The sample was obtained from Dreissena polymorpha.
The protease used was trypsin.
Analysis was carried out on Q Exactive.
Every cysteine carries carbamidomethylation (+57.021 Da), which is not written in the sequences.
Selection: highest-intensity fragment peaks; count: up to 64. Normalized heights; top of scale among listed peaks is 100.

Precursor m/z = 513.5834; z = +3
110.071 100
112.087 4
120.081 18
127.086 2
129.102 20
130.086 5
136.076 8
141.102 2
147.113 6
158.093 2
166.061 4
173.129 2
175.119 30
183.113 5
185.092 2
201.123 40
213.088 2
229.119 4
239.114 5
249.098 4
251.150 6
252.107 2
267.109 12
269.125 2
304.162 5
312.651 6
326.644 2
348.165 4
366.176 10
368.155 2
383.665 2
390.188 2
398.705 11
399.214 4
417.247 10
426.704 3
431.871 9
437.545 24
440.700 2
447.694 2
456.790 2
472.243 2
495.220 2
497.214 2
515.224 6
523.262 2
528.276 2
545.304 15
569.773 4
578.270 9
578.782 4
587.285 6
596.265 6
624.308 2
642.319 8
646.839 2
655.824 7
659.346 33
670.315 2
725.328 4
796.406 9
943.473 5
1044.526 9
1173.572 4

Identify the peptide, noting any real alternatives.
  DLHETFHNQLER, probability 99%

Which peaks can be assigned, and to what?
110.071 (imm H), 112.087 (imm R-NH3), 120.081 (imm F), 158.093 (y1-NH3), 175.119 (y1), 201.123 (a2), 229.119 (b2), 239.114 (int(HE-CO)), 249.098 (int(HE-H2O)), 251.150 (int(LH)), 252.107 (int(HN)), 267.109 (int(HE)), 304.162 (y2), 348.165 (b3-H2O), 366.176 (b3), 368.155 (int(HET)), 390.188 (y6-NH3 2+), 398.705 (y6 2+), 417.247 (y3), 437.545 (y10 3+), 440.700 (b7 2+), 472.243 (y7 2+), 495.220 (b4), 515.224 (int(HETF)), 528.276 (y4-NH3), 545.304 (y4), 587.285 (y9 2+), 596.265 (b5), 642.319 (y5-NH3), 659.346 (y5), 725.328 (b6-H2O), 796.406 (y6), 943.473 (y7), 1044.526 (y8), 1173.572 (y9)